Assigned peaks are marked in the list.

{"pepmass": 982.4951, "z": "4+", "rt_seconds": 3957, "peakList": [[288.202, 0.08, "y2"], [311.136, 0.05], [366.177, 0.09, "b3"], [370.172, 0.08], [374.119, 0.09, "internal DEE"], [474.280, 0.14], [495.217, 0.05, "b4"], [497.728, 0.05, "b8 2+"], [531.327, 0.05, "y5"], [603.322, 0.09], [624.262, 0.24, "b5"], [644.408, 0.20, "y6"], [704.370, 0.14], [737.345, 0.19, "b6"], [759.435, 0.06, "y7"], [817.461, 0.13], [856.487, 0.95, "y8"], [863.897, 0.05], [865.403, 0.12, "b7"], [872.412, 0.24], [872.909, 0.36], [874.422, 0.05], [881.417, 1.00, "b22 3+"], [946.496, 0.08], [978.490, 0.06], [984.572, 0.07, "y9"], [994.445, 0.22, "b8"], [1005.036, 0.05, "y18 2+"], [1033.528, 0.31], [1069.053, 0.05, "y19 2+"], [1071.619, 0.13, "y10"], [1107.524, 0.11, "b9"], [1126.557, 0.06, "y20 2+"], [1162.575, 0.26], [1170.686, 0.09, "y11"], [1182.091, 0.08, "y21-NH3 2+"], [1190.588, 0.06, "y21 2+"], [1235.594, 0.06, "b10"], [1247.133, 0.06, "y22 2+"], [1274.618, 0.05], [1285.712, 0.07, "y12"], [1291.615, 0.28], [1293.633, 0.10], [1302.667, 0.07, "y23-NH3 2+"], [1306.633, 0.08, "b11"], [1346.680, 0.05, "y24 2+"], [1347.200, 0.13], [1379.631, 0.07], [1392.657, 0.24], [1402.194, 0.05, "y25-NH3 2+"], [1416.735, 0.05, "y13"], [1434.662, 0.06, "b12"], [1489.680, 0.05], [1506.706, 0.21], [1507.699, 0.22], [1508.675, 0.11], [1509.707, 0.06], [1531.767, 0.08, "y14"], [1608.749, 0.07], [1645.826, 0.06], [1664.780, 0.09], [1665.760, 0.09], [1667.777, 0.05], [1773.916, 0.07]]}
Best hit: LHDEEIQELQAQIQDQHVQIDMDVSKPDLTAALR
Assignment confidence: high, 99%
PTMs: none
Likely interfering peptide: DSPGTNTEESELTEWLR, charge 2, m/z 982.45; its peaks: y3 (474.280), y4 (603.322), y5 (704.370), y7 (946.496), y8 (1033.528), y9 (1162.575), y10 (1291.615), y11 (1392.657), y12 (1506.706), y14 (1664.780)

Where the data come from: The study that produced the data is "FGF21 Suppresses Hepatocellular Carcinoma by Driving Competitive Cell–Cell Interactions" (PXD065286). Sample: Canis lupus familiaris. Sample conditions: strain: MDCK; material: cells; genotype: FLAG-tagged ASK1 stable expression with tetracycline-inducible Scrib shRNA; extract: biotin switch, anti-FLAG immunoprecipitation of ASK1, trypsin digest. Peptides were produced with trypsin as the protease. The data come from Q Exactive.